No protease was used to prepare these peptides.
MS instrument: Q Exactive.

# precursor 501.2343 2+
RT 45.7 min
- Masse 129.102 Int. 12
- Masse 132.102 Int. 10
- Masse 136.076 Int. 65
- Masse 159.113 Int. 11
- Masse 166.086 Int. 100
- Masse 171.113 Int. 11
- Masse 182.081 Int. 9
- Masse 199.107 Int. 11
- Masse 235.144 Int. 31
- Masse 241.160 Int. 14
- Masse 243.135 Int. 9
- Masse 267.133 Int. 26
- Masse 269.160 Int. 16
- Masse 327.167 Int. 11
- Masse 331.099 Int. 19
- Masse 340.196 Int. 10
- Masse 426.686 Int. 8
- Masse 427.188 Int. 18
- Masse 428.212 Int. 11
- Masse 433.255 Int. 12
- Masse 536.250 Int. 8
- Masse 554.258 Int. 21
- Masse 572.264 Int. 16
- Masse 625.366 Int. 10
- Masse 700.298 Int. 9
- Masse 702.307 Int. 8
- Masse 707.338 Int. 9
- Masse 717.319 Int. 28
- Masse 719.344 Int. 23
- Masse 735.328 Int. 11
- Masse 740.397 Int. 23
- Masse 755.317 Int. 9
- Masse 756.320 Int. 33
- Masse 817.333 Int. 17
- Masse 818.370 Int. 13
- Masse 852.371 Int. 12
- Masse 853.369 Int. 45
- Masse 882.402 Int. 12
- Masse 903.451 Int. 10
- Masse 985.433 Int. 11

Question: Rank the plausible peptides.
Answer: TPTQGSYTF
Certainty: 99%

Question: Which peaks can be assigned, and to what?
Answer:
- y1, 166.086
- y2, 267.133
- y6, 702.307
- b2, 199.107
- b4, 428.212
- b6, 572.264
- b7, 735.328
- y8-H2O, 882.402
- b6-H2O, 554.258
- b7-H2O, 717.319
- b8-H2O, 818.370
- a2, 171.113
- a7, 707.338
- internal PTQ, 327.167
- imm. Y, 136.076

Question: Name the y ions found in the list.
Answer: y1, y2 and y6.

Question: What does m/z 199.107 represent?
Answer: The ion observed at m/z 199.107 is b2. It represents the first 2 residues (TP), charge 1+.

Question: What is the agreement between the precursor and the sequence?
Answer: Calculated m/z 501.2324 implies an error of +3.9 ppm.

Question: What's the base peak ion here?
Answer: The signal at m/z 166.086 is annotated y1: the last residue (F), charge 1+.